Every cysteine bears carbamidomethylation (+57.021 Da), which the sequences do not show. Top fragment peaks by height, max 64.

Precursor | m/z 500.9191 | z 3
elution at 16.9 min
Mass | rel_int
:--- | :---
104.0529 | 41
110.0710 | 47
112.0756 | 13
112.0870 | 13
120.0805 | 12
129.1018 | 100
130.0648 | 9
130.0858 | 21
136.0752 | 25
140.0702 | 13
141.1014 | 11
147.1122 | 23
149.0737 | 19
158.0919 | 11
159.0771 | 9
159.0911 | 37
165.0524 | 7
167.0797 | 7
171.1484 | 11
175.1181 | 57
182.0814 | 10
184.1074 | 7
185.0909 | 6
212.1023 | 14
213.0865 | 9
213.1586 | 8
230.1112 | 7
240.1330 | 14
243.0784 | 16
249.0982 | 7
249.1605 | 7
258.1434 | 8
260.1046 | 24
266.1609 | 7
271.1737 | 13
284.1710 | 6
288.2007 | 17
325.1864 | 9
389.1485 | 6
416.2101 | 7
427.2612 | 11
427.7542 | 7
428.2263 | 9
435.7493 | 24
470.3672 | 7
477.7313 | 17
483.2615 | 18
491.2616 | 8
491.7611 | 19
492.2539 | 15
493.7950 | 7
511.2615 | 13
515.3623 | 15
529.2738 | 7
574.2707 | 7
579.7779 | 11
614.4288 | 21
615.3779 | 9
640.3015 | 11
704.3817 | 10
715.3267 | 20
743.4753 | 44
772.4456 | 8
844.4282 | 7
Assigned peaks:
147.1122: y1
284.1710: y2
428.2263: y4
715.3267: y7
579.7779: y10²⁺
230.1112: b2
529.2738: b4
129.1018: y1-H2O
130.0858: y1-NH3
266.1609: y2-H2O
212.1023: b2-H2O
213.0865: b2-NH3
325.1864: b3-H2O
511.2615: b4-H2O
640.3015: b5-H2O
477.7313: b8-H2O²⁺
416.2101: internal KGET
110.0710: immonium H
159.0911: immonium W
Top candidate: QTLWEKGETSGHK (0.99)
Molecular formula: C65H101N19O22; Share of listed intensity explained: 37%; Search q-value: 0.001; Protein match: Histidine biosynthesis bifunctional protein HisIE (hisI, A0A0K2G8U1); Neutral mass: 1499.735 Da; Order not fixed by the main ion series: Q1-T2, E5-K6, G7-T9, S10-G11
Likely interfering peptide: MQEVVLRK [z=2] - b2 260.1046, b3 389.1485, y4 515.3623, y5 614.4288, y6 743.4753

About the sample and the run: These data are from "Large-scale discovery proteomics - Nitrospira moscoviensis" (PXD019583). Sample from Nitrospira moscoviensis. Digestion of the proteins employed trypsin. Measured on Q Exactive.